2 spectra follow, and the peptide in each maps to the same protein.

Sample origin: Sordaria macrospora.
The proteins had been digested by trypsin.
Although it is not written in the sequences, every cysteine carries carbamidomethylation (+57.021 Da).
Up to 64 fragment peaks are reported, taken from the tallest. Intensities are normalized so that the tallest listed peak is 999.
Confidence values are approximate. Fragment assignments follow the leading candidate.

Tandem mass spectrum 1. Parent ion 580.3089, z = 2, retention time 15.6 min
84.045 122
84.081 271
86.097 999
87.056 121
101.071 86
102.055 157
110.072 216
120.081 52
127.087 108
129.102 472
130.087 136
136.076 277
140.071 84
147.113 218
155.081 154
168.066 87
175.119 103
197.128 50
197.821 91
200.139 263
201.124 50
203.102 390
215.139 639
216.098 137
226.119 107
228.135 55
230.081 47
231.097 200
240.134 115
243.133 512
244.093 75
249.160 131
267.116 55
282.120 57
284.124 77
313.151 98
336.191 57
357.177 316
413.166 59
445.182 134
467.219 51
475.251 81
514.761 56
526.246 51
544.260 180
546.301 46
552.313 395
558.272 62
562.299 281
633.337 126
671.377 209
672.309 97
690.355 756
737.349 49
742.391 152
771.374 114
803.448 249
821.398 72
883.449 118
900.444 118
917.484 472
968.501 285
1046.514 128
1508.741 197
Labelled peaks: 147.11: y1 +K, 546.30: y4 +HYV, 633.34: y5 +S, 690.36: y6 +G, 803.45: y7 +I, 917.48: y8 +N, 1046.51: y9 +E, 243.13: b2 +LE, 357.18: b3 +N, 129.10: y1-18, 130.09: y1-17, 900.44: y8-17, 514.76: y9-18^2, 215.14: a2, 200.14: internal NI-28, 216.10: internal EN-28, 228.14: internal NI, 244.09: internal EN, 282.12: internal GSH, 445.18: internal GSHY, 84.05: imm. E-18, 84.08: imm. K-17, 86.10: imm. L/I, 87.06: imm. N, 102.06: imm. E, 110.07: imm. H, 136.08: imm. Y
Peptide call: LENIGSHYVK (99%)

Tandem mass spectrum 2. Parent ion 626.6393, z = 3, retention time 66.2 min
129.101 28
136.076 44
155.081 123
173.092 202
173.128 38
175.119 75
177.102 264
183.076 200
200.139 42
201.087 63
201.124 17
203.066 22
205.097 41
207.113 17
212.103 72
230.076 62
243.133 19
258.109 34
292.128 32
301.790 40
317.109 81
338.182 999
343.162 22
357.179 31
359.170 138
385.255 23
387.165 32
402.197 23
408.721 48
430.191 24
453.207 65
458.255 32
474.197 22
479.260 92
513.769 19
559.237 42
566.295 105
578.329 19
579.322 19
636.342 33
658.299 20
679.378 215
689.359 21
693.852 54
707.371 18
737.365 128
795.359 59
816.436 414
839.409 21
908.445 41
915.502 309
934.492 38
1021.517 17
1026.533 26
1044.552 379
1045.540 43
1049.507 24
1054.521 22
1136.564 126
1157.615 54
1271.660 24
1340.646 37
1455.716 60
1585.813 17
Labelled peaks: 175.12: y1 +R, 338.18: y2 +Y, 453.21: y3 +D, 566.30: y4 +L, 679.38: y5 +L, 816.44: y6 +H, 408.72: y6^2, 915.50: y7 +V, 458.26: y7^2, 1044.55: y8 +E, 1157.62: y9 +I, 579.32: y9^2, 1271.66: y10 +N, 636.34: y10^2, 693.85: y11^2 +D, 737.37: y12^2 +S, 839.41: y14^2 +GF, 201.09: b2 +EA, 258.11: b3 +G, 1026.53: y8-18, 513.77: y8-18^2, 1455.72: y12-18, 183.08: b2-18, 387.17: b4-18, 474.20: b5-18, 173.09: a2, 177.10: internal GF-28, 203.07: internal SD, 205.10: internal GF, 230.08: internal DN, 243.13: internal IE, 292.13: internal GFS, 317.11: internal SDN, 343.16: internal DNI, 357.18: internal NIE, 430.19: internal SDNI, 479.26: internal IEVH, 136.08: imm. Y
Peptide call: EAGFSDNIEVHLLDYR (99%)

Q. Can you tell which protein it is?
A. Cyclopropane-fatty-acyl-phospholipid synthase (SMACR_07186, A0A8S8ZQI5).

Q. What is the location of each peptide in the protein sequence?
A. EAGFSDNIEVHLLDYR (328-343), LENIGSHYVK (442-451).

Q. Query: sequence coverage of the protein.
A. 26 of 528 residues covered (5%).